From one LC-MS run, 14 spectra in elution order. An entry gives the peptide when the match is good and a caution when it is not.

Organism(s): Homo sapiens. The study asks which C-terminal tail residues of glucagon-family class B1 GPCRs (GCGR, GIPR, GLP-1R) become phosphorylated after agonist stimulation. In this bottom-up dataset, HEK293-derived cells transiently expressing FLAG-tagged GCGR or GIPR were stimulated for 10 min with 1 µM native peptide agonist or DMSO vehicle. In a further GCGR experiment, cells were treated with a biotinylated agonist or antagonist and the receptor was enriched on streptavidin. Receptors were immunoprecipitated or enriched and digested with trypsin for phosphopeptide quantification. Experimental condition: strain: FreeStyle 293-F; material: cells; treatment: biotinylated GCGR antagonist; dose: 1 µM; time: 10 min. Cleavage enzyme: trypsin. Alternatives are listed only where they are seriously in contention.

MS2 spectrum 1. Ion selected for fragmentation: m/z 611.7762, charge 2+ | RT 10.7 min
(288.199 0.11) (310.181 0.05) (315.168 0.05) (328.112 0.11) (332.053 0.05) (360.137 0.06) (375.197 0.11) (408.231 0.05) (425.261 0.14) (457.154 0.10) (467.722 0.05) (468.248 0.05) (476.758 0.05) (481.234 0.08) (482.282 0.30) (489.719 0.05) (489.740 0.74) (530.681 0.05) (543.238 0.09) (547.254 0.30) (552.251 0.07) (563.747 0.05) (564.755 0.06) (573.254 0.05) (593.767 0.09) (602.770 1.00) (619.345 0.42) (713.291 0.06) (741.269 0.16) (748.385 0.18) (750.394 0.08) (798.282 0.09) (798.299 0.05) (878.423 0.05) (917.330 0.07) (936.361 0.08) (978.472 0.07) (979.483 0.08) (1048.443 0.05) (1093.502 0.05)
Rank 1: EDTEEHH[+57.0215]LR [possible]; or EDTEEH[+57.0215]HLR [unlikely]
Peak assignments under the best match: 602.77 precursor-H2O++; 489.74 y7++; 619.35 y4+; 547.25 y8++; 482.28 y3+; 748.39 y5+; 741.27 b6+; 328.11 b3-H2O+; 288.20 y2+; 457.15 b4-H2O+; 481.23 y7-NH3++; 979.48 y7+ 13C; 917.33 b7-H2O+; 978.47 y7+; 360.14 int(TEE); 1093.50 y8+; 1048.44 b8+; 310.18 y4++

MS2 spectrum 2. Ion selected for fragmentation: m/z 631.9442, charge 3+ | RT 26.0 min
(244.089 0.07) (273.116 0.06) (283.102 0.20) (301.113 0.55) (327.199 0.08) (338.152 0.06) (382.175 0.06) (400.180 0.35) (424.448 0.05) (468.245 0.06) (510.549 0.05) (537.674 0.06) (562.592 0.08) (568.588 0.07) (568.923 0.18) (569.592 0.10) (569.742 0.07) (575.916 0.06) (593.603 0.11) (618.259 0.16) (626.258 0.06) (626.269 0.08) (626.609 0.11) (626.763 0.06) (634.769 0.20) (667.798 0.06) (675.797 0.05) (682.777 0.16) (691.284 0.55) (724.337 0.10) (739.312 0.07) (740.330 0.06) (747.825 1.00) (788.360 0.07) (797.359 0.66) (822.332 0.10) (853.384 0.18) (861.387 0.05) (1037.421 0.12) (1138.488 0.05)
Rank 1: DGQVINETSQH[+57.0215]HDDLE [unlikely]; or DGQVINETSQHH[+57.0215]DDLE [unlikely]
Peak assignments under the best match: 747.83 y12++; 797.36 y13++; 301.11 b3+; 691.28 y11++; 400.18 b4+; 283.10 b3-H2O+; 682.78 y11-NH3++; 1037.42 y8+; 593.60 y15+++; 626.61 precursor-NH3+++ 13C; 822.33 y6+; 327.20 int(VIN); 626.27 precursor-NH3+++; 569.74 y9++; 739.31 b7-NH3+; 788.36 y13-H2O++; 382.18 b4-H2O+; 273.12 a3+; 1138.49 y9+; 861.39 y14++

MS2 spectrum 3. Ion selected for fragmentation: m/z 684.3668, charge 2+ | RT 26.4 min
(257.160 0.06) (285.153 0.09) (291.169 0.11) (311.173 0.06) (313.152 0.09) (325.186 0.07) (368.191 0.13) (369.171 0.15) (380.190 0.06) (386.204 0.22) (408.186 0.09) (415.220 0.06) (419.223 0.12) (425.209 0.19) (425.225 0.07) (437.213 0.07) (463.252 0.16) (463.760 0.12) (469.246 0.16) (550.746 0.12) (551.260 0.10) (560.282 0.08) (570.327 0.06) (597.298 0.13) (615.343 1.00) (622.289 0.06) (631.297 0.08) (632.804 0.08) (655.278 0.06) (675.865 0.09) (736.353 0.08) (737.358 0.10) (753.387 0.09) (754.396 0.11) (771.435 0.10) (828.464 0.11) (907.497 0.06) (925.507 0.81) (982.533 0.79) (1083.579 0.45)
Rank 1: ANVTGPGGVPVQGSK [confident]
Molecular formula: C58H98N18O20
Precursor mass error: -1.0 ppm
Share of listed intensity explained: 79%
Backbone bonds with an ion: 8 of 14
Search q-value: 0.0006
Protein match: Y-box-binding protein 1 (YBX1, P67809)
Order not fixed by the main ion series: A1-V3, G8-V9, P10-V11, G13-K15
Peak assignments: 615.34 y6+; 925.51 y10+; 982.53 y11+; 1083.58 y12+; 386.20 b4+; 425.21 b5-H2O+; 463.25 y10++; 369.17 b4-NH3+; 368.19 b4-H2O+; 597.30 b7+; 419.22 y4+; 754.40 y8-NH3+; 828.46 y9+; 291.17 y3+; 771.44 y8+; 753.39 b9+; 313.15 int(TGPG); 285.15 b3+; 675.87 precursor-NH3++; 736.35 b9-NH3+; 325.19 int(PVQ); 257.16 a3+; 907.50 y10-H2O+; 311.17 int(PGGV)

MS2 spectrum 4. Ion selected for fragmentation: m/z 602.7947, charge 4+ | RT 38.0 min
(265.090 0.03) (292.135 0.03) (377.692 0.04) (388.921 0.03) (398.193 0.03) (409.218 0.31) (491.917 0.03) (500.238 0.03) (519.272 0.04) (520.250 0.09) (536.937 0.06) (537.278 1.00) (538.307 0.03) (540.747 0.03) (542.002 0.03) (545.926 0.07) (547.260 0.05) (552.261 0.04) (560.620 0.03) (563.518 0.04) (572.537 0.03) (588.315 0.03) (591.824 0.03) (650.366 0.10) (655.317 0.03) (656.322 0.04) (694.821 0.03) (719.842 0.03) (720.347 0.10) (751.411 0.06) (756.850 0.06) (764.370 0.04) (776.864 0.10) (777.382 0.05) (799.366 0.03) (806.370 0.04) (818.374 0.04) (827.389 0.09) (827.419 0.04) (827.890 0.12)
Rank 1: [+57.0215]-LQEEMLQREEAENTLQSFR [unlikely]
Peak assignments: 537.28 y4+; 409.22 y3+; 650.37 y5+; 520.25 y4-NH3+; 751.41 y6+; 519.27 y4-H2O+

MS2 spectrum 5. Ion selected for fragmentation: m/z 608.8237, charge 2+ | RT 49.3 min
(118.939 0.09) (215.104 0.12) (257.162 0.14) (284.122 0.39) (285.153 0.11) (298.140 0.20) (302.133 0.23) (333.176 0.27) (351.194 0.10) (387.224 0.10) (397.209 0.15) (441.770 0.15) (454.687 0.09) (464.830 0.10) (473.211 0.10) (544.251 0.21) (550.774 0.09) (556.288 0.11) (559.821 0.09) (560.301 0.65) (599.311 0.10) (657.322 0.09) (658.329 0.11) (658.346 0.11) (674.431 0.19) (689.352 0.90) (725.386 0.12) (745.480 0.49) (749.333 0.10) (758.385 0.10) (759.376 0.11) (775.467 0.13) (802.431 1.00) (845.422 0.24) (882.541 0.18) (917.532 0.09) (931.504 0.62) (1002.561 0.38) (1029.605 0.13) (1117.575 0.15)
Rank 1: VDSLLENLE[+57.0215]K [likely]
Peak assignments: 802.43 y6+; 689.35 y5+; 560.30 y4+; 284.12 b3-H2O+; 1002.56 y8+; 333.18 y2+; 302.13 b3+; 1117.58 y9+; 397.21 b4-H2O+; 215.10 b2+; 550.77 y9-NH3++

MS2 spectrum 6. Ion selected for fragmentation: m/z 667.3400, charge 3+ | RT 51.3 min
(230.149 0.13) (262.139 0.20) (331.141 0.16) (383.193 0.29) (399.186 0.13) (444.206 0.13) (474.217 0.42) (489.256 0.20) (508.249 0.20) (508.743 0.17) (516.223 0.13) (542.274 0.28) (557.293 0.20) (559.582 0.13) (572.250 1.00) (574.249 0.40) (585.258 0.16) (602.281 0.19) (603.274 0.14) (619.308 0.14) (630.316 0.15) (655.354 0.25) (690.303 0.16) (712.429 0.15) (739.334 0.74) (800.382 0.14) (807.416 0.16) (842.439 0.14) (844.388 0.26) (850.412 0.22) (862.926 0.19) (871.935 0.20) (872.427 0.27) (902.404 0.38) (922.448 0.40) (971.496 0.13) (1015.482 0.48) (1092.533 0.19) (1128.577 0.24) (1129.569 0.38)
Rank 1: [+57.0215]-VTEGLTDVILYHQPDDK [probable]
Molecular formula: C88H138N22O31
Precursor mass error: +4.2 ppm
Share of listed intensity explained: 49%
Backbone bonds with an ion: 12 of 16
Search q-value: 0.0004
Protein match: Heterogeneous nuclear ribonucleoprotein Q (SYNCRIP, O60506)
Order not fixed by the main ion series: T6-V8, P14-D15, D16-K17
Peak assignments: 739.33 y6+; 1015.48 y8+; 474.22 y4+; 922.45 y16++; 902.40 y7+; 542.27 int(LYHQ); 872.43 b8+; 1128.58 y9+; 557.29 b5+; 508.25 y8++; 871.94 y15++; 262.14 y2+; 602.28 y5+; 862.93 y15-H2O++; 807.42 y14++; 585.26 y5-NH3+; 444.21 b4+; 230.15 a2+

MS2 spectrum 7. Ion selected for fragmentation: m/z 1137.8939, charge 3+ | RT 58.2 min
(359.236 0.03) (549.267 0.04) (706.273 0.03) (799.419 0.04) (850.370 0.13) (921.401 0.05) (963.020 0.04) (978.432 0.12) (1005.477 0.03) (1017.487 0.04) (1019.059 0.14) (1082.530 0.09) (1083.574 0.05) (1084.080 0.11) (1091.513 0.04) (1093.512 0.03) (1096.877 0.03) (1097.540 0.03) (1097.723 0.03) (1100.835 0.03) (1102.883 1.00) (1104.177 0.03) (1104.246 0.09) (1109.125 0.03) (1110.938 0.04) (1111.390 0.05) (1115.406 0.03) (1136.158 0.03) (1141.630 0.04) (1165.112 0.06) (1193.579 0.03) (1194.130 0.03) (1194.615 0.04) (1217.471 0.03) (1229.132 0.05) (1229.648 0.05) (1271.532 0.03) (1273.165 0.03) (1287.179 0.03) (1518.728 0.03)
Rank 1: [+57.0215]-VLGAHILGPGAGEMVNEAALALEYGASC[+57.0215]EDIAR [unlikely]; or VLGAH[+57.0215]ILGPGAGEMVNEAALALEYGASC[+57.0215]EDIAR [unlikely]
Peak assignments under the best match: 850.37 y7+; 978.43 y9+; 1229.65 b13+; 921.40 y8+; 1017.49 y19-H2O++; 359.24 y3+

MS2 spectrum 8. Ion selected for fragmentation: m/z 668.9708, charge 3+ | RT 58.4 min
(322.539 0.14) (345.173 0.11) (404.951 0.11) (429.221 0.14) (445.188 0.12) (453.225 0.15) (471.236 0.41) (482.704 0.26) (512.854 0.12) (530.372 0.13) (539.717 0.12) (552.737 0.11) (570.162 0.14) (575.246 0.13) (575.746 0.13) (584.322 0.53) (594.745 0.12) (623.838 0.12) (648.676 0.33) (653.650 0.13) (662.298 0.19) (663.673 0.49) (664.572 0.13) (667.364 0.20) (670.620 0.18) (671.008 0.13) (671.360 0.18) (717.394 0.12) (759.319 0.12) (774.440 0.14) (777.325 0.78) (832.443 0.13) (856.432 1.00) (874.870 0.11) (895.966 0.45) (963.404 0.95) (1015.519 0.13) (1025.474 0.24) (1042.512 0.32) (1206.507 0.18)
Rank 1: [+57.0215]-HYLLSQGWWDEEQEK [possible]; or H[+57.0215]YLLSQGWWDEEQEK [unlikely]
Peak assignments under the best match: 856.43 b7+; 963.40 y7+; 777.33 y6+; 584.32 b4+; 471.24 b3+; 1042.51 b8+; 1025.47 b8-NH3+; 662.30 y5+; 671.36 b5+; 1206.51 y9+; 453.23 b3-H2O+; 575.75 y8++ 13C; 575.25 y8++; 759.32 y6-H2O+; 594.75 y9-H2O++

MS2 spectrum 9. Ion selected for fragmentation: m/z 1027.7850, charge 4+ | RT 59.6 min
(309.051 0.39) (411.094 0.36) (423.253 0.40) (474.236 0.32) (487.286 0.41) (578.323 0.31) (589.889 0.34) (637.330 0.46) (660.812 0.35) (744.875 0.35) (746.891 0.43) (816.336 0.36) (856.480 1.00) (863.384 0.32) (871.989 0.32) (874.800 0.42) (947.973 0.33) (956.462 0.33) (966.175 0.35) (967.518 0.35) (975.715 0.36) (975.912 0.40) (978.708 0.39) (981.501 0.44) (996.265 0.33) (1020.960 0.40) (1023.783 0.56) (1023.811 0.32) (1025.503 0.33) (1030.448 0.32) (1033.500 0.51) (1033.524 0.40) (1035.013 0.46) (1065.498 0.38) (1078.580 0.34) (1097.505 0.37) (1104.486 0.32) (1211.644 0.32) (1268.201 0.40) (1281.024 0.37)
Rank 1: none found

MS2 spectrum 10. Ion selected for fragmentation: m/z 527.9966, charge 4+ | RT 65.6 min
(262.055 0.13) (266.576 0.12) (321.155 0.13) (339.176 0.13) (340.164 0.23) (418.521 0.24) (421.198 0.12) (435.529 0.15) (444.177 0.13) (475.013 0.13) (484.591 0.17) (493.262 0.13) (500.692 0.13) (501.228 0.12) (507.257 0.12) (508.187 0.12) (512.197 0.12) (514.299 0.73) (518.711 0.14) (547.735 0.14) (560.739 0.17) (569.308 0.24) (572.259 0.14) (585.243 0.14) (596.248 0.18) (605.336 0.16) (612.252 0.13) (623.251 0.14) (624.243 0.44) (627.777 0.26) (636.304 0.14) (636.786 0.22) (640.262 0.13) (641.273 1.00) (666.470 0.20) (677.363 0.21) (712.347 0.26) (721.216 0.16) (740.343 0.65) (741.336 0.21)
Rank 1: no reliable match

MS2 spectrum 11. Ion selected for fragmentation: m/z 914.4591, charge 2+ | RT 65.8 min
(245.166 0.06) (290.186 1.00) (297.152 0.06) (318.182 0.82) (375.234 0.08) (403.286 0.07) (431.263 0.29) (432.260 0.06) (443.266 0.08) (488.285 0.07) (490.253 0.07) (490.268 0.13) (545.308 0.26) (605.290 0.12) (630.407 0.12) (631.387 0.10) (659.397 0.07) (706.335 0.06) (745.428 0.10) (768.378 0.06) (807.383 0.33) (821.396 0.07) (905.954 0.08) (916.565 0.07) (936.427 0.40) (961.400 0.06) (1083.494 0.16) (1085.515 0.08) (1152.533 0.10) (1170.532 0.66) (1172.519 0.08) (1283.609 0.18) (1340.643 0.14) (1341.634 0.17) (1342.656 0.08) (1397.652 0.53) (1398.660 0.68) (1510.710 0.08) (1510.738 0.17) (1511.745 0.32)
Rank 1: [+57.0215]-LFIGGLSFETTDDSLR [likely]
Peak assignments: 290.19 a2+; 318.18 b2+; 1398.66 y13+ 13C; 1170.53 y10+; 1397.65 y13+; 936.43 y8+; 807.38 y7+; 431.26 b3+; 545.31 b5+; 1283.61 y11+; 1510.74 y14+; 1083.49 y9+; 1340.64 y12+; 490.27 y4+; 605.29 y5+; 745.43 b7+; 375.23 y3+; 905.95 precursor-NH3++; 488.29 b4+; 706.34 y6+

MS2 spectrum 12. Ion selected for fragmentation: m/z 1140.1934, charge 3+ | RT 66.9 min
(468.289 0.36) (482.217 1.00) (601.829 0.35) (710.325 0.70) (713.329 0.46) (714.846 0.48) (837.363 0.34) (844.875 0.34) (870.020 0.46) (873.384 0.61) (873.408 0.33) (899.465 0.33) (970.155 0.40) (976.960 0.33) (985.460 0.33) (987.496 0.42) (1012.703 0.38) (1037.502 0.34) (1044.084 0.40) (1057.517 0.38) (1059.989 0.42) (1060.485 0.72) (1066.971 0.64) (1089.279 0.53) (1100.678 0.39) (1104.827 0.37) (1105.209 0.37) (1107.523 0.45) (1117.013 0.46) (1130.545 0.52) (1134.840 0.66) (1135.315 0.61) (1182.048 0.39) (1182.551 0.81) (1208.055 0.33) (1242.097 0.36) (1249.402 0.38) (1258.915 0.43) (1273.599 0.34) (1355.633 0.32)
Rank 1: TLSVHQLVENTDETYC[+57.0215]IDNEALYDIC[+57.0215]FR [probable]
Molecular formula: C147H224N38O52S2
Precursor mass error: +2.6 ppm
Share of listed intensity explained: 29%
Backbone bonds with an ion: 7 of 27
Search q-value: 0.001
Order not fixed by the main ion series: T1-Y15, C16-D18, A21-L22, D24-I25, C26-R28
Peak assignments: 482.22 y3+; 1060.49 b18++ 13C; 710.33 y5+; 873.38 y6+; 1117.01 b19++; 1059.99 b18++; 1057.52 y8+; 844.88 y13++; 1273.60 b22++; 1208.06 b21-H2O++

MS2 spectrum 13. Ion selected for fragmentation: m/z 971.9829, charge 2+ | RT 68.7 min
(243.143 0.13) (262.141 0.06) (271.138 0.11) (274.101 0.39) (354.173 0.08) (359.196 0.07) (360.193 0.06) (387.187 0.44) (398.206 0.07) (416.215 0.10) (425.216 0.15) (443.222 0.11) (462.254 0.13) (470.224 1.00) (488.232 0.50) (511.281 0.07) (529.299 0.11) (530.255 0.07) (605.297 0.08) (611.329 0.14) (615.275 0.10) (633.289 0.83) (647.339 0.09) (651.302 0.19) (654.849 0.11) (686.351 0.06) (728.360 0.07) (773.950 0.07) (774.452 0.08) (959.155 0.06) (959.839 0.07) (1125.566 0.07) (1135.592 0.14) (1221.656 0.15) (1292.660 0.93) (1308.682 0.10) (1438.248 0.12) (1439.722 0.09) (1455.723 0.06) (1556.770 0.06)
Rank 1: [+57.0215]-TDITYPAGFMDVISIDK [possible]
Peak assignments: 470.22 b4-H2O+; 1292.66 y12+; 633.29 b5-H2O+; 488.23 b4+; 387.19 b3+; 274.10 b2+; 651.30 b5+; 462.25 y4+; 359.20 a3+; 728.36 y13++; 1556.77 y14+; 262.14 y2+; 1455.72 y13+

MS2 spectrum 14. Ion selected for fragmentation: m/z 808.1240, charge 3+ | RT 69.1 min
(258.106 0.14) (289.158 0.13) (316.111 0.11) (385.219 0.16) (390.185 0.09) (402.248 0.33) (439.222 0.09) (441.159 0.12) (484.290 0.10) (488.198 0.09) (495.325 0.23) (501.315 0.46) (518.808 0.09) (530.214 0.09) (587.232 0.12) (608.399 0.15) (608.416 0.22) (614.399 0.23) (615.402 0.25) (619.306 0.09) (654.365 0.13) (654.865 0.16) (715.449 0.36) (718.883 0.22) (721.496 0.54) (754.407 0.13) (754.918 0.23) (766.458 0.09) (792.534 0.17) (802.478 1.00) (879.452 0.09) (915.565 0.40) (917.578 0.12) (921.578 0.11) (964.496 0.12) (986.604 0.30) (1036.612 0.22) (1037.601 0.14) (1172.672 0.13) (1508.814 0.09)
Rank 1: [+57.0215]-KPLVIIAEDVDGEALSTLVLNR [likely]
Peak assignments: 802.48 y7+; 721.50 b6+; 501.32 y4+; 915.57 y8+; 715.45 y6+; 402.25 y3+; 986.60 y9+; 495.33 b4+; 614.40 y5+; 608.42 b5+; 1036.61 b9+; 718.88 b13++; 792.53 b7+; 654.87 b12++ 13C; 385.22 y3-NH3+; 289.16 y2+; 754.41 b14++; 1172.67 y11+; 654.37 b12++; 921.58 b8+; 484.29 y4-NH3+; 518.81 b9++